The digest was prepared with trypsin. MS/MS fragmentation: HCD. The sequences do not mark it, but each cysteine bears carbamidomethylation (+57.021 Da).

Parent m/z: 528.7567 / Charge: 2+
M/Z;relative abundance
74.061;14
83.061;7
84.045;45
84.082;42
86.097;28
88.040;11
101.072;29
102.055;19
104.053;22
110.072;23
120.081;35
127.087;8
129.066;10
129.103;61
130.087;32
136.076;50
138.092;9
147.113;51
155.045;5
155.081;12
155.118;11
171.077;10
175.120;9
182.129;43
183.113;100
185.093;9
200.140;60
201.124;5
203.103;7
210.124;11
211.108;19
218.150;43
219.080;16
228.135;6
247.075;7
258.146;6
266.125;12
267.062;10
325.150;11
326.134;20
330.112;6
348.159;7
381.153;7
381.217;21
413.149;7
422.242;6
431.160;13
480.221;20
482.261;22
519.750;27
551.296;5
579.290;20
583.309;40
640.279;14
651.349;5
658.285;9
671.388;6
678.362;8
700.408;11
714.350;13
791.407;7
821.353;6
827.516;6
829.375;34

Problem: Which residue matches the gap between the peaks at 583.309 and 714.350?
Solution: Subtraction gives 131.041, which matches the residue mass of methionine (M) (131.040).

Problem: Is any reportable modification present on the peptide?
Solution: No, nothing to report.

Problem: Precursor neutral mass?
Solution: By the relation M = (m/z − 1.00728) × 2, M is 1055.499 Da.

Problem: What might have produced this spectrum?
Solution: QVDMTTYAK, 0.99

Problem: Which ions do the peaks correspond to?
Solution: 74.061 [T immonium] | 84.045 [Q-NH3 immonium] | 84.082 [K-NH3 immonium] | 88.040 [D immonium] | 101.072 [a1] | 104.053 [M immonium] | 129.103 [y1-H2O] | 130.087 [y1-NH3] | 136.076 [Y immonium] | 147.113 [y1] | 185.093 [int TT-H2O] | 200.140 [a2] | 201.124 [y2-NH3] | 203.103 [int TT] | 210.124 [b2-H2O] | 211.108 [b2-NH3] | 218.150 [y2] | 219.080 [int DM-CO] | 228.135 [b2] | 247.075 [int DM] | 325.150 [b3-H2O] | 326.134 [b3-NH3] | 381.217 [y3] | 482.261 [y4] | 519.750 [prec-H2O(2+)] | 583.309 [y5] | 658.285 [b6-H2O] | 714.350 [y6] | 821.353 [b7-H2O] | 829.375 [y7]

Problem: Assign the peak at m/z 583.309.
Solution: The ion at m/z 583.309 is y5, corresponding to the last 5 residues (TTYAK), charge 1+.

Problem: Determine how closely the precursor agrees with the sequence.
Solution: From the calculated m/z, 528.7551, an error of +2.9 ppm follows.

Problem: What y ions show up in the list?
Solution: y1, y2, y3, y4, y5, y6 and y7.

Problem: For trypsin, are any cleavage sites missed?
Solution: None were missed.